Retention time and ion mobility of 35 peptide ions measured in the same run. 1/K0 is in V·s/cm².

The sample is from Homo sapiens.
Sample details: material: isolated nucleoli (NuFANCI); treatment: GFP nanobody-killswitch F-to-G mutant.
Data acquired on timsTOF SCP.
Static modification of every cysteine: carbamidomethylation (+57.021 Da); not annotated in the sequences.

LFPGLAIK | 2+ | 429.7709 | 40.8 min | 0.764
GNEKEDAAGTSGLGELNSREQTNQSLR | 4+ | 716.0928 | 23.1 min | 0.945
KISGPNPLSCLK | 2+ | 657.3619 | 30.2 min | 0.959
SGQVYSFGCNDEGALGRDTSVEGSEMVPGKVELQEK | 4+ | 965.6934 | 38.6 min | 1.146
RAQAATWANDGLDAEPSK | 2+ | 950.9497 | 24.4 min | 1.133
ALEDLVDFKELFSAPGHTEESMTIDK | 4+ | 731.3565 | 55.1 min | 0.963
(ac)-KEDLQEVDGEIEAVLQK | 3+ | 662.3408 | 39.6 min | 0.902
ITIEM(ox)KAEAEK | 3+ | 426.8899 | 22.1 min | 0.737
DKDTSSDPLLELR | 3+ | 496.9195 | 35.3 min | 0.768
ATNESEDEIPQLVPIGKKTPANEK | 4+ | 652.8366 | 33.8 min | 0.887
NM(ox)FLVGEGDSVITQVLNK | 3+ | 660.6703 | 52.1 min | 0.928
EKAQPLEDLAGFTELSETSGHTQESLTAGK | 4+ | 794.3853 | 44.1 min | 0.999
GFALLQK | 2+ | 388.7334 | 32.1 min | 0.728
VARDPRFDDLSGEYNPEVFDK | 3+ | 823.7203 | 36.2 min | 0.943
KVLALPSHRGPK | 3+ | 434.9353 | 13.9 min | 0.742
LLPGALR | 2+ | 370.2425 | 25.9 min | 0.726
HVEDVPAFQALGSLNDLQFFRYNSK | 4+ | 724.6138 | 56.7 min | 0.957
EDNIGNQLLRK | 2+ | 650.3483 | 24.2 min | 0.946
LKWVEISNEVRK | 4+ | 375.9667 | 29.3 min | 0.706
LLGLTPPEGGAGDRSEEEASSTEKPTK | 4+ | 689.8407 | 28.8 min | 0.946
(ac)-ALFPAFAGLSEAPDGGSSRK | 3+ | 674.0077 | 56.0 min | 0.957
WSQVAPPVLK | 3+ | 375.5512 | 32.1 min | 0.717
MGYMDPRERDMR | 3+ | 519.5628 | 18.7 min | 0.755
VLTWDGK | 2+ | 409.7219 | 24.6 min | 0.745
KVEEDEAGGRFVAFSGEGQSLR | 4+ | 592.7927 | 30.0 min | 0.857
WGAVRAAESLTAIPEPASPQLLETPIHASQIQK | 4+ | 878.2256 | 48.2 min | 1.065
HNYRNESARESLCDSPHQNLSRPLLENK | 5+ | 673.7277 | 21.5 min | 0.900
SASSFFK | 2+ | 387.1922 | 23.0 min | 0.701
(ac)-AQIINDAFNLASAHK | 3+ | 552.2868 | 26.2 min | 0.806
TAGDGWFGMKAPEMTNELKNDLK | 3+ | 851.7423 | 44.2 min | 1.084
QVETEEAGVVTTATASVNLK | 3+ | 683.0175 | 36.8 min | 1.002
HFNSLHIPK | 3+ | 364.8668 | 21.2 min | 0.712
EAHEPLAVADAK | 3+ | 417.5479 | 18.1 min | 0.757
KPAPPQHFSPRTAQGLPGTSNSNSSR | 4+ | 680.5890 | 19.1 min | 0.927
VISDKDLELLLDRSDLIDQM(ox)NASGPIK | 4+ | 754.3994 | 50.5 min | 0.957